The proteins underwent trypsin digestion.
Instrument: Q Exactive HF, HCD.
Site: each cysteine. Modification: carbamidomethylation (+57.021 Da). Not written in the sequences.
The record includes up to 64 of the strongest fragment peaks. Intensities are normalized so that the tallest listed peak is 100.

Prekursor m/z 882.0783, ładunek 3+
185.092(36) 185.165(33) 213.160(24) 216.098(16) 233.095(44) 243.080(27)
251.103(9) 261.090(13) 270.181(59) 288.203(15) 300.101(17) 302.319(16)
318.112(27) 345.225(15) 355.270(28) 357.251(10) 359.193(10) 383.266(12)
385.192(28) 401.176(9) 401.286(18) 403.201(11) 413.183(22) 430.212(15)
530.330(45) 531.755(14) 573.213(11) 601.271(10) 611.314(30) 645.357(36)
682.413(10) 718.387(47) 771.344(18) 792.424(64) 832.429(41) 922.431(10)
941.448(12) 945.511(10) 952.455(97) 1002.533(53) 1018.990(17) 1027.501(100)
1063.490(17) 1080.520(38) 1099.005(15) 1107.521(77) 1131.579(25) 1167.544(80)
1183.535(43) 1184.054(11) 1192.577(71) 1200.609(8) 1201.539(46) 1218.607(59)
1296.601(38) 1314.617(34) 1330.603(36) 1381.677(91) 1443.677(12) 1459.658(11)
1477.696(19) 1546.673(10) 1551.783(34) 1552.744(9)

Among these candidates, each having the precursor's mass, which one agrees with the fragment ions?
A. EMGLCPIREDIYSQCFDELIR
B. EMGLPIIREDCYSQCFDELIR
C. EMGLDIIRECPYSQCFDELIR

Selected: A, EMGLCPIREDIYSQCFDELIR. b and y ions with a match: 20 for A, 15 for B and 15 for C.

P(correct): 99%
Fragment matches: 216.098 (SQ internal), 233.095 (a2), 243.080 (b2-H2O), 251.103 (YS internal), 261.090 (b2), 288.203 (y2), 300.101 (b3-H2O), 318.112 (b3), 401.176 (RED internal), 401.286 (y3), 413.183 (b4-H2O), 530.330 (y4), 531.755 (y8-H2O 2+), 573.213 (b5-H2O), 601.271 (b10 2+), 611.314 (PIRED internal), 645.357 (y5), 771.344 (y12-NH3 2+), 792.424 (y6), 922.431 (y14 2+), 952.455 (y7), 1018.990 (y16-NH3 2+), 1027.501 (y16 2+), 1063.490 (y8-NH3), 1080.520 (y8), 1099.005 (y17-NH3 2+), 1107.521 (y17 2+), 1167.544 (y9), 1183.535 (b10-H2O), 1184.054 (y19-NH3 2+), 1192.577 (y19 2+), 1201.539 (b10), 1296.601 (b11-H2O), 1314.617 (b11), 1330.603 (y10), 1443.677 (y11), 1459.658 (b12-H2O), 1477.696 (b12)
Probably co-isolated: VIGIYSEGLNPFEGIR [z=2] - 213.160 (b2), 270.181 (b3), 345.225 (y3), 383.266 (b4), 718.387 (y6), 832.429 (y7), 945.511 (y8), 1002.533 (y9), 1131.579 (y10), 1218.607 (y11), 1381.677 (y12), 1551.783 (y14)